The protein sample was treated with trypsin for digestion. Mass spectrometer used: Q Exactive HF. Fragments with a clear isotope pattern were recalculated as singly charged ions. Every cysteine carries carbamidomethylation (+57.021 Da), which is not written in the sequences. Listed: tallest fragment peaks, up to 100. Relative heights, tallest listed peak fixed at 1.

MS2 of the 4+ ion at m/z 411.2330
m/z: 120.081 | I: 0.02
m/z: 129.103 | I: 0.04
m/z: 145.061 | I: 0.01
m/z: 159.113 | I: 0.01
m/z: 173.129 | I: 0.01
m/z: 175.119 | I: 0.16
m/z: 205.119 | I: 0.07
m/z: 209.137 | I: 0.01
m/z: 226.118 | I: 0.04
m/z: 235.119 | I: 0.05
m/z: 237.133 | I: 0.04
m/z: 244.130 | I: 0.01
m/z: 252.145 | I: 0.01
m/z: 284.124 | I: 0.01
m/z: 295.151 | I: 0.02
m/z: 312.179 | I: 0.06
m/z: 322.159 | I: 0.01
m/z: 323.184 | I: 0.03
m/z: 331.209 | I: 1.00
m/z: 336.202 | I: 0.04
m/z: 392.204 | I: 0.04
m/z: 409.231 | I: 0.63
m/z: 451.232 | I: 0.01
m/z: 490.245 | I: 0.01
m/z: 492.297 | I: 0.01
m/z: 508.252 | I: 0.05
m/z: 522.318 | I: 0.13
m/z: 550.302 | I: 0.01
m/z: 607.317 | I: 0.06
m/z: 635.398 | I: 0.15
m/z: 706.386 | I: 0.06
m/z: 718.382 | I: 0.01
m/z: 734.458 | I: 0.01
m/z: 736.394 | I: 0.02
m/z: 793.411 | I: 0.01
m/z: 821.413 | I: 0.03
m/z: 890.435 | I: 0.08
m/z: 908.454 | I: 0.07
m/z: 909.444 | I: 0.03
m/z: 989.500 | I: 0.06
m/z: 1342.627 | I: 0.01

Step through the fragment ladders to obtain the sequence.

Neutral mass 1640.903 Da (precursor m/z 411.2330, 4+).

y ions in order from the C-terminus, measured from water plus a proton (19.018):
y1 175.119: +156.101 = R
y2 312.179: +137.060 = H
y3 409.231: +97.052 = P
y4 522.318: +113.087 = L/I
y5 635.398: +113.080 = L/I
y6 734.458: +99.060 = V
From the last y ion to the whole peptide (MH+): 907.45 = unidentified residues

Starting from a proton (1.007), the b series reads from the N-terminus:
b ion 508.252: +507.245 = unidentified residues
b ion 607.317: +99.065 = V
b ion 706.386: +99.069 = V
b ion 821.413: +115.027 = D
b ion 908.454: +87.041 = S

Combined: <gap 507.245>VVDSVLLPHR. These steps give only the mass of each gap. Mass does not tell L from I, so L stands for either.

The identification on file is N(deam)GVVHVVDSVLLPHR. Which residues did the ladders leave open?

507.245 Da is N(deam)GVVH, whose residues add up to 507.244.
Peptide mass: 1640.900 Da (calculated).

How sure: 98%
Fragment matches:
y1	175.119
y2	312.179
y3	409.231
y3^2	205.119
y4	522.318
y5	635.398
y6	734.458
b5	508.252
b6	607.317
b7	706.386
b8	821.413
b9	908.454
y2-NH3	295.151
y3-NH3	392.204
b5-H2O	490.245
b9-H2O	890.435
b10-H2O	989.500
a2	145.061
a3	244.130
int. PH	235.119
int. VH	237.133
int. VVH	336.202
int. HVVD	451.232